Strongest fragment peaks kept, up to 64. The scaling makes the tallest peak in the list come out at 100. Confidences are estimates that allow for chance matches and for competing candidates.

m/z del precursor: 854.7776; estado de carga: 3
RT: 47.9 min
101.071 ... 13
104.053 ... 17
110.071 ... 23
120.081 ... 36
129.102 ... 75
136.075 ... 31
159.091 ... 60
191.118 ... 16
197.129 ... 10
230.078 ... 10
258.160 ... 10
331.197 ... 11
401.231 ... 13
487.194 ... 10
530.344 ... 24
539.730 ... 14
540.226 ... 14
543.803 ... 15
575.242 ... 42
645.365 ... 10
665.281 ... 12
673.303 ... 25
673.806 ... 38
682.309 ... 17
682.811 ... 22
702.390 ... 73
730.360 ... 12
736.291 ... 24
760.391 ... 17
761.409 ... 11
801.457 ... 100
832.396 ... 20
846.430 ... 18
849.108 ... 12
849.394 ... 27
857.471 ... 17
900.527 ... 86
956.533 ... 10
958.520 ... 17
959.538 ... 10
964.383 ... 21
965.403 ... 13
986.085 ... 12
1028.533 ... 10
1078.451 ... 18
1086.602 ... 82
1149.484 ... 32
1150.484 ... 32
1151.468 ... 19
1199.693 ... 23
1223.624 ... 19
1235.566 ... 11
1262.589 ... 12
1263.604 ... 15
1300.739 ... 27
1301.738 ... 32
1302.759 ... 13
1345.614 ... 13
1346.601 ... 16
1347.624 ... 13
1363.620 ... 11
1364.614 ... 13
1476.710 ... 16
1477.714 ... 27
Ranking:
#1 MRMDMAIDNALTLWVVGDQVRK 90%
PTMs: none; Calculated monoisotopic mass: 2561.2917 Da; Precursor error: +7.5 ppm; Intensity explained: 72%; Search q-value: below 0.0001; Protein: Aspartate-semialdehyde dehydrogenase (asd, B2URK5); Residues: 299-320; Protein's organism: Akkermansia muciniphila; Residues whose order the peaks leave open: M1-A6, D8-N9, Q19-K22
Fragment matches:
- Imm-Q, 101.071
- Imm-M, 104.053
- y1-H2O, 129.102
- Imm-W, 159.091
- internal DN, 230.078
- y7++, 401.231
- y4, 530.344
- b9++, 539.730
- y9++, 543.803
- b10++, 575.242
- y5, 645.365
- b12-H2O++, 673.303
- b12-NH3++, 673.806
- b12++, 682.309
- b12++ iso1, 682.811
- y6, 702.390
- b6, 736.291
- y7, 801.457
- precursor-NH3+++, 849.108
- b7, 849.394
- y15++, 857.471
- y8, 900.527
- b9, 1078.451
- y9, 1086.602
- b10, 1149.484
- b10 iso1, 1150.484
- y10, 1199.693
- b11, 1262.589
- y11, 1300.739
- y11 iso1, 1301.738
- b12-H2O, 1345.614
- b12-NH3, 1346.601
- b12, 1363.620
- b12 iso1, 1364.614
- b13, 1476.710
- b13 iso1, 1477.714

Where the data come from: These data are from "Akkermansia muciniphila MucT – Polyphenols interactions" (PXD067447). Sample from Akkermansia muciniphila ATCC BAA-835. The sample: strain: MucT (ATCC BAA-835); material: cells; medium: basal medium; treatment: vehicle control; time: 21 h. Peptides were produced with trypsin as the protease. Acquisition: HCD on Orbitrap Exploris 480.